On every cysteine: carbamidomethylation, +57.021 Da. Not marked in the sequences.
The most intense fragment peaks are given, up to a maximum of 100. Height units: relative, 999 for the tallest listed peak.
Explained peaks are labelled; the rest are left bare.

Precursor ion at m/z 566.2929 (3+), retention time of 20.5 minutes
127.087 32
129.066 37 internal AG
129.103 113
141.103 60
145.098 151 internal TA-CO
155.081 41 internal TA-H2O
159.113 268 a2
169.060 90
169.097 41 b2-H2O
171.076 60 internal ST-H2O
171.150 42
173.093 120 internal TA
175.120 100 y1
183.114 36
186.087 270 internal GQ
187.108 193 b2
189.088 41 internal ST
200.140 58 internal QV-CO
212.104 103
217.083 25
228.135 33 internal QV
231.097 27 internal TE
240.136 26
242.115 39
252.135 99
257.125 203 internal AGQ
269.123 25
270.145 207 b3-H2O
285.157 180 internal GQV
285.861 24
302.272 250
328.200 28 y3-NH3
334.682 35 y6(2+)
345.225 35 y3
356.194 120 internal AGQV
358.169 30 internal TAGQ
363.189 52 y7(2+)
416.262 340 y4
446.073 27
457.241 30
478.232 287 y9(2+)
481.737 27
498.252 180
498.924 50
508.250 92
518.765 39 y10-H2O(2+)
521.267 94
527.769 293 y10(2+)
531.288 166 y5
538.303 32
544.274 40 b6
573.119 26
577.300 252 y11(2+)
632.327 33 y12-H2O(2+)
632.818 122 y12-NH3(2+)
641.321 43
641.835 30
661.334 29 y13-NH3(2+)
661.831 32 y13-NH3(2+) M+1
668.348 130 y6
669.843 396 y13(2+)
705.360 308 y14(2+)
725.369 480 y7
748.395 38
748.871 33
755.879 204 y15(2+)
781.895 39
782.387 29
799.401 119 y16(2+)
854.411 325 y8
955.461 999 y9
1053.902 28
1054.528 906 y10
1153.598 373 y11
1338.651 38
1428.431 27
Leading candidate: VSTAGQVVTEGHDAGLR [99%]
Molecular formula: C70H117N23O26
Theoretical neutral mass: 1695.8540 Da
Taxon: Homo sapiens

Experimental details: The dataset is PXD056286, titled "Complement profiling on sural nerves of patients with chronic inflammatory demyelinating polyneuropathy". The origin of the sample is Homo sapiens. Recorded for this sample: material: sural nerve. Digestion of the proteins employed trypsin. Acquired on Q Exactive HF with HCD.